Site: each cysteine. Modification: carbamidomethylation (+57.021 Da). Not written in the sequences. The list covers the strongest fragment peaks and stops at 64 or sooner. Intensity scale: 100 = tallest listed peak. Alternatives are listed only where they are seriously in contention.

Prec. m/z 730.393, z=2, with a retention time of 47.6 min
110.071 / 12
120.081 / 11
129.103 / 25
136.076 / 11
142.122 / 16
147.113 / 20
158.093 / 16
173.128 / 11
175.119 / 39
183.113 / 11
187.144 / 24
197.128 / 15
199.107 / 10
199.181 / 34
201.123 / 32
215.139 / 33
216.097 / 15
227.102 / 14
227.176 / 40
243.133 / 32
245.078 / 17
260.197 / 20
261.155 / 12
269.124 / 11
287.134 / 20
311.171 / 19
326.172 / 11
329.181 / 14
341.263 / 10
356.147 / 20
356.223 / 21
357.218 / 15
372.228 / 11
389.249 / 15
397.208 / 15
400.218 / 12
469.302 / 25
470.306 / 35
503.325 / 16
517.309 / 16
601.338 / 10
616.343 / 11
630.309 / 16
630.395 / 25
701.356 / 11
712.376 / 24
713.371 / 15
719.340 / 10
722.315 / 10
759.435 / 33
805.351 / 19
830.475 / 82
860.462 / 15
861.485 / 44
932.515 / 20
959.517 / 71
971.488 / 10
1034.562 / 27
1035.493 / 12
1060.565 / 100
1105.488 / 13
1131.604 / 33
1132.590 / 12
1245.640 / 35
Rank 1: LTNATEAELQTIR [0.99]
Modifications: none | Calculated mass: 1458.7678 Da | Matched intensity: 49% | Source protein: Alanine--tRNA ligase, mitochondrial (AlaRS-m, Q9VRJ1) | Residues: 829-841 | Neutral mass: 1458.771 Da | Order not fixed by the main ion series: L1-T2, T11-I12
Fragment ions:
175.119 y(1)
389.249 y(3)
517.309 y(4)
630.395 y(5)
759.435 y(6)
830.475 y(7)
959.517 y(8)
1060.565 y(9)
1131.604 y(10)
1245.640 y(11)
215.139 b(2)
329.181 b(3)
400.218 b(4)
630.309 b(6)
701.356 b(7)
158.093 y(1)-NH3
372.228 y(3)-NH3
197.128 b(2)-H2O
311.171 b(3)-H2O
187.144 a(2)
216.097 int TN
243.133 int EL
269.124 int TNA-H2O
287.134 int TNA

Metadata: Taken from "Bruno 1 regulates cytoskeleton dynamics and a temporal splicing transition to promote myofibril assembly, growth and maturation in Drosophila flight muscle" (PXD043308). Origin (species): Drosophila melanogaster. Recorded for this sample: material: flight muscle. Proteolysis was carried out with trypsin. The instrument in this experiment was Q Exactive HF; ions were fragmented by HCD.